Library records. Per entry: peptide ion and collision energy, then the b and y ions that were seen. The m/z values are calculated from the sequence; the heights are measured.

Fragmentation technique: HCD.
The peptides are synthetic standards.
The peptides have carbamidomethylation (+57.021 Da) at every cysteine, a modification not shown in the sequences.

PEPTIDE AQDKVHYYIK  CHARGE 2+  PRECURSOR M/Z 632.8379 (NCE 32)
147.113|100 y1
200.103|47 b2
260.197|56 y2
315.130|37 b3
421.711|26 b7^2+
423.260|32 y3
503.243|43 b8^2+
533.290|23 y8^2+
542.293|29 b5
586.324|19 y4
679.352|21 b6
723.382|25 y5
842.416|15 b7
950.546|17 y7
1005.479|58 b8
1065.573|51 y8
1118.563|20 b9

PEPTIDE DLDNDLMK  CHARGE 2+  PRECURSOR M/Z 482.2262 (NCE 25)
147.113|9 y1
229.118|24 b2
278.153|7 y2
344.145|3 b3
368.171|1 y6^2+
391.237|3 y3
424.713|5 y7^2+
458.188|4 b4
506.264|3 y4
573.215|1 b5
620.307|14 y5
686.299|1 b6
735.334|100 y6
817.340|1 b7
848.418|1 y7

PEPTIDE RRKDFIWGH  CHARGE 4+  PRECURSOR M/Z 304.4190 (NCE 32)
156.077|62 y1
157.108|3 b2^2+
186.115|2 b4^3+
200.092|1 y3^2+
213.098|39 y2
221.156|5 b3^2+
235.138|1 b5^3+
278.669|100 b4^2+
313.210|4 b2
352.204|11 b5^2+
399.178|16 y3
408.746|2 b6^2+
441.304|1 b3
512.262|1 y4
556.331|1 b4
703.400|1 b5

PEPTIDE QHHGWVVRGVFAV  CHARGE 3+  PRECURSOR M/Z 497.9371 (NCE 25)
118.086|98 y1
189.123|64 y2
266.125|16 b2
578.810|55 b10^2+
652.344|91 b11^2+
687.863|100 b12^2+
747.451|14 y7

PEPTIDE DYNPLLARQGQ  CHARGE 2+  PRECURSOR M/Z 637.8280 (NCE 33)
147.076|8 y1
204.098|4 y2
279.098|33 b2
332.156|3 y3
336.693|1 y6^2+
393.140|18 b3
393.235|1 y7^2+
441.761|35 y8^2+
488.258|20 y4
490.193|10 b4
498.783|2 y9^2+
559.295|67 y5
603.277|2 b5
672.379|64 y6
716.361|1 b6
785.463|21 y7
787.398|1 b7
882.516|100 y8
943.500|2 b8
996.559|10 y9
1071.558|1 b9
1128.580|1 b10

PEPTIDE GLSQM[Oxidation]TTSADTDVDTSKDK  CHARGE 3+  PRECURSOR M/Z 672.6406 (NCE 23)
147.113|1 y1
171.113|22 b2
258.145|11 b3
262.140|1 y2
289.661|2 y5^2+
386.203|4 b4
396.709|6 y7^2+
454.222|1 y8^2+
477.267|1 y4
504.746|6 y9^2+
533.239|8 b5
562.259|2 y10^2+
578.314|3 y5
597.778|5 y11^2+
634.286|1 b6
641.294|12 y12^2+
691.818|19 y13^2+
693.341|9 y6
735.334|1 b7
742.342|39 y14^2+
792.410|5 y7
815.859|67 y15^2+
879.889|23 y16^2+
907.437|3 y8
923.405|100 y17^2+
1008.484|4 y9
1123.511|2 y10
1194.548|1 y11
1224.505|2 b12
1281.580|1 y12

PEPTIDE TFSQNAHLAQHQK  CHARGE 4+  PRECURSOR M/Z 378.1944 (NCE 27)
147.113|12 y1
206.619|2 y3^2+
249.123|20 b2
275.171|19 y2
306.167|1 y5^2+
362.709|13 y6^2+
392.207|2 y10^3+
412.230|20 y3
421.218|18 y11^3+
431.238|50 y7^2+
466.757|24 y8^2+
470.241|2 y12^3+
523.778|100 y9^2+
540.289|11 y4
587.807|21 y10^2+
611.326|46 y5
618.299|4 b11^2+
631.323|63 y11^2+
724.410|34 y6
861.469|11 y7
932.506|4 y8
1046.549|2 y9

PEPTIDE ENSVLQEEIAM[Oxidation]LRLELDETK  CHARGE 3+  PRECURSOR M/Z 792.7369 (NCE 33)
147.113|41 y1
244.093|29 b2
248.160|47 y2
331.125|40 b3
377.203|17 y3
492.230|16 y4
543.277|12 b5
605.314|22 y5
667.853|19 y11^2+
724.395|18 y12^2+
765.385|35 b13^2+
788.916|34 y13^2+
821.927|37 b14^2+
853.438|81 y14^2+
917.467|77 y15^2+
974.009|100 y16^2+
1023.543|19 y17^2+
1067.059|26 y18^2+